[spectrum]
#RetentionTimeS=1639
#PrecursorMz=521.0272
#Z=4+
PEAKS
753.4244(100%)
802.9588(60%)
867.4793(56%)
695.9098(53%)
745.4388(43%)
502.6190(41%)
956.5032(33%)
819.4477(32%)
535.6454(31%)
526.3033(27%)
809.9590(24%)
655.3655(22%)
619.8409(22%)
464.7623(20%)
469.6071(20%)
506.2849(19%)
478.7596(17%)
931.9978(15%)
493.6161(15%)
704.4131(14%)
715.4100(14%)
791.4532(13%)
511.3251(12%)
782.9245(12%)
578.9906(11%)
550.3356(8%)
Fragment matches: 478.7596 b8^2; 502.6190 b14^3; 535.6454 b15^3; 619.8409 b11^2; 753.4244 b14^2; 791.4532 a7; 802.9588 b15^2; 819.4477 b7; 867.4793 b16^2; 931.9978 b17^2; 956.5032 b8
Proposed peptides:
  DHRPISLHGPKPVAVEEAE (probable, 90%)
Modifications: none | Formula: C91H145N27O29 | Cleavages seen: 7 of 18 | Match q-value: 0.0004 | From protein: NADH dehydrogenase [ubiquinone] 1 beta subcomplex subunit 10-A (At1g49140, Q9M9B4) | Protein positions: 89-107 | Organism: Arabidopsis thaliana

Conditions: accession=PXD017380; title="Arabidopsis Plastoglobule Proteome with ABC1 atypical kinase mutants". The sample was prepared from Arabidopsis thaliana. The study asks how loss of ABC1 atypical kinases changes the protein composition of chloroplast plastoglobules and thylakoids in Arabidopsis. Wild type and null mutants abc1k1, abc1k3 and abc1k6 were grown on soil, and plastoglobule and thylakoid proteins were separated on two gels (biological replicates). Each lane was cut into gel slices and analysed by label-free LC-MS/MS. Conditions of this sample: strain: Col-0; time: 2.5 weeks growth; medium: soil, 16 hour photoperiod. The peptides result from digestion with trypsin. Source instrument: Q Exactive.